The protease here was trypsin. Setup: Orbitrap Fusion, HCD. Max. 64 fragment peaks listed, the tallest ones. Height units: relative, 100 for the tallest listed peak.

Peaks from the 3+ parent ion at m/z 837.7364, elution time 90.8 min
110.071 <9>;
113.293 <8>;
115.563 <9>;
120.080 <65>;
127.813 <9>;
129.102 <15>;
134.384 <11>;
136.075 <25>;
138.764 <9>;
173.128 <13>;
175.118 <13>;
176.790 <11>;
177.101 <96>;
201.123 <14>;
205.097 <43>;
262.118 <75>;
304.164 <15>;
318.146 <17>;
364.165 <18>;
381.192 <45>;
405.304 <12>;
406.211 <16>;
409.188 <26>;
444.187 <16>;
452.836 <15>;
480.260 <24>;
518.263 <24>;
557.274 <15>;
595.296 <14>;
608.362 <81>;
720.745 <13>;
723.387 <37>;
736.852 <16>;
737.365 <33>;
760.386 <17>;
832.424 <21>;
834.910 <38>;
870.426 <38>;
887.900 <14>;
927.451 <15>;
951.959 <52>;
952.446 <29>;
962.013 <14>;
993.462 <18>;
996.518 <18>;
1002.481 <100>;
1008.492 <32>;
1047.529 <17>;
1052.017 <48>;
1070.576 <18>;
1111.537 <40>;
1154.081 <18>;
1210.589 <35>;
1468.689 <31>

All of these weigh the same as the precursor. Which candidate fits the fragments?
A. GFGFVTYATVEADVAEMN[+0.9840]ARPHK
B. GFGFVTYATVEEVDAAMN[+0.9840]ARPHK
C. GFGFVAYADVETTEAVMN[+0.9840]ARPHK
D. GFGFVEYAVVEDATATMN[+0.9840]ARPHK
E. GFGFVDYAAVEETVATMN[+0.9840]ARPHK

GFGFVTYATVEEVDAAMN[+0.9840]ARPHK, candidate B. Matching b and y ions: 11 for A, 14 for B, 7 for C, 7 for D and 7 for E.

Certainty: 98%
Marked peaks: imm H = 110.071, imm F = 120.080, y(1)-H2O = 129.102, imm Y = 136.075, internal VT-CO = 173.128, a(2) = 177.101, internal VT = 201.123, b(2) = 205.097, b(3) = 262.118, internal GFV = 304.164, a(4) = 381.192, b(4) = 409.188, y(5) = 608.362, y(6) = 723.387, y(15)^2 = 834.910, y(16)^2 = 870.426, y(17)^2 = 951.959, y(18)-H2O^2 = 993.462, y(9) = 996.518, y(18)^2 = 1002.481, y(19)^2 = 1052.017, y(10) = 1111.537, y(11) = 1210.589, y(13) = 1468.689